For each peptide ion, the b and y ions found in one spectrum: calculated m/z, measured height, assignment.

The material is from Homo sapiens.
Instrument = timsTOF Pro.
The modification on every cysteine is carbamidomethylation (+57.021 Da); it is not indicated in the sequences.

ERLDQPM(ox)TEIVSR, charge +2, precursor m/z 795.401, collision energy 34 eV
<peaks>
474.303:100 "y4"
514.262:28 "b4"
603.346:42 "y5"
642.321:46 "b5"
948.482:64 "y8"
1076.541:63 "y9"
1229.583:58 "b10"
</peaks>

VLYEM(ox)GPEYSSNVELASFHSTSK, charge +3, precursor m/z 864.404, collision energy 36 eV
<peaks>
213.160:36 "b2"
376.223:100 "b3"
422.225:42 "y4"
489.256:58 "y9^2+"
505.266:64 "b4"
559.283:40 "y5"
652.301:57 "b5"
706.352:42 "y6"
709.323:62 "b6"
747.365:95 "y14^2+"
793.384:31 "y7"
828.897:44 "y15^2+"
864.421:66 "y8"
941.945:54 "y17^2+"
970.455:89 "y18^2+"
977.505:32 "y9"
1043.973:8 "y19^2+"
1098.481:40 "b9"
1106.548:40 "y10"
1108.494:47 "y20^2+"
1185.513:42 "b10"
1190.026:77 "y21^2+"
1319.659:14 "y12"
</peaks>

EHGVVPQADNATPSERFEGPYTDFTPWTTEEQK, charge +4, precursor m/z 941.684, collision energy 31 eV
<peaks>
467.225:49 "b9^2+"
509.746:75 "y8^2+"
524.246:52 "b10^2+"
533.257:54 "y4"
559.765:53 "b11^2+"
560.269:52 "y9^2+"
610.289:64 "b12^2+"
634.304:45 "y5"
735.352:100 "y6"
747.378:32 "b7"
900.410:28 "y15^2+"
918.437:57 "b17^2+"
921.431:22 "y7"
982.958:48 "b18^2+"
1018.484:35 "y8"
1119.532:17 "y9"
1273.079:22 "y21^2+"
1323.603:38 "y22^2+"
1373.623:57 "b25^2+"
</peaks>

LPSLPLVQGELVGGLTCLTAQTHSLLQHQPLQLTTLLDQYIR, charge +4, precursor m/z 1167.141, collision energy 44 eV
<peaks>
411.260:93 "b4"
451.266:59 "y3"
508.313:59 "b5"
579.325:8 "y4"
787.451:100 "y13^2+"
848.524:50 "b8"
1021.568:50 "y8"
1034.588:17 "b10"
1122.615:19 "y9"
1235.699:21 "y10"
1246.741:16 "b12"
</peaks>

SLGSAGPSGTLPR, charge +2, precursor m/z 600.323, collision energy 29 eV
<peaks>
258.145:34 "b3"
272.172:41 "y2"
345.177:77 "b4"
416.214:54 "b5"
486.303:36 "y4"
543.325:100 "y5"
630.357:32 "y6"
727.410:38 "y7"
784.431:34 "y8"
815.389:25 "b10"
855.468:33 "y9"
928.473:33 "b11"
942.500:43 "y10"
999.522:25 "y11"
</peaks>

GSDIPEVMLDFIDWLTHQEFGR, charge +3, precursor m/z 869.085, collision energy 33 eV
<peaks>
260.088:91 "b3"
373.172:87 "b4"
508.251:49 "y4"
636.310:75 "y5"
698.336:100 "b7"
829.376:87 "b8"
954.459:98 "y15^2+"
987.501:45 "y8"
1057.487:50 "b10"
1117.041:42 "y18^2+"
</peaks>

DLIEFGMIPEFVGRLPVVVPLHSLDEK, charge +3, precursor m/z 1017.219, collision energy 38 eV
<peaks>
342.202:93 "b3"
469.751:100 "y8^2+"
471.245:52 "b4"
618.313:9 "b5"
675.335:73 "b6"
806.375:29 "b7"
919.459:46 "b8"
1017.573:37 "y18^2+"
1066.099:36 "y19^2+"
1122.641:40 "y20^2+"
</peaks>

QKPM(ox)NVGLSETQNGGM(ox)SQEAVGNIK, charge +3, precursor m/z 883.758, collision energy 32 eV
<peaks>
260.197:60 "y2"
374.240:6 "y3"
431.261:65 "y4"
473.254:74 "y9^2+"
530.330:12 "y5"
546.771:46 "y10^2+"
575.282:25 "y11^2+"
601.298:40 "b11^2+"
601.367:48 "y6"
660.814:63 "y13^2+"
665.327:47 "b12^2+"
714.360:20 "b6"
722.348:57 "b13^2+"
724.844:82 "y14^2+"
730.409:28 "y7"
750.859:56 "b14^2+"
775.367:31 "y15^2+"
883.405:15 "y17^2+"
884.466:5 "b8"
896.404:79 "b17^2+"
945.500:11 "y9"
968.457:50 "y19^2+"
1100.541:17 "b10"
1110.007:49 "b21^2+"
1195.539:100 "b23^2+"
</peaks>

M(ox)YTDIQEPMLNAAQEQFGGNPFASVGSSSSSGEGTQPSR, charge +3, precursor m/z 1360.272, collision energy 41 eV
<peaks>
359.204:81 "y3"
487.262:77 "y4"
640.265:70 "b5"
645.331:99 "y6"
897.366:44 "b7"
912.922:58 "y19^2+"
1005.460:100 "y10"
1092.492:97 "y11"
1179.524:75 "y12"
1238.543:53 "b10"
1323.577:37 "y14"
</peaks>

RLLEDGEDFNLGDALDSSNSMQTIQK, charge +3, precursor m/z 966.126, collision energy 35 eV
<peaks>
275.171:18 "y2"
383.277:25 "b3"
388.255:44 "y3"
489.303:33 "y4"
595.278:47 "b10^2+"
617.362:44 "y5"
619.788:40 "y11^2+"
627.346:29 "b5"
651.820:34 "b11^2+"
676.330:32 "y12^2+"
680.331:38 "b12^2+"
711.848:58 "y13^2+"
737.844:28 "b13^2+"
748.402:11 "y6"
769.362:33 "y14^2+"
773.363:100 "b14^2+"
797.872:10 "y15^2+"
829.905:52 "b15^2+"
835.434:39 "y7"
854.415:30 "y16^2+"
887.418:36 "b16^2+"
911.436:35 "y17^2+"
928.437:24 "b8"
930.934:10 "b17^2+"
949.477:36 "y8"
974.450:36 "b18^2+"
1036.509:21 "y9"
1042.484:9 "y19^2+"
1074.988:40 "b20^2+"
1075.505:25 "b9"
1123.541:21 "y10"
1140.508:22 "b21^2+"
1189.548:38 "b10"
1204.537:40 "b22^2+"
1238.568:30 "y11"
1255.061:5 "b23^2+"
1302.632:27 "b11"
1311.603:51 "b24^2+"
1351.652:19 "y12"
1545.718:10 "b14"
1594.738:24 "y15"
</peaks>

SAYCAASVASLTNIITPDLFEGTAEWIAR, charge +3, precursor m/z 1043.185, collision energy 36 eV
<peaks>
246.156:68 "y2"
482.170:100 "b4"
711.277:67 "b7"
745.399:48 "y6"
752.875:67 "y13^2+"
810.345:29 "b8"
903.468:63 "y8"
1024.028:92 "y18^2+"
</peaks>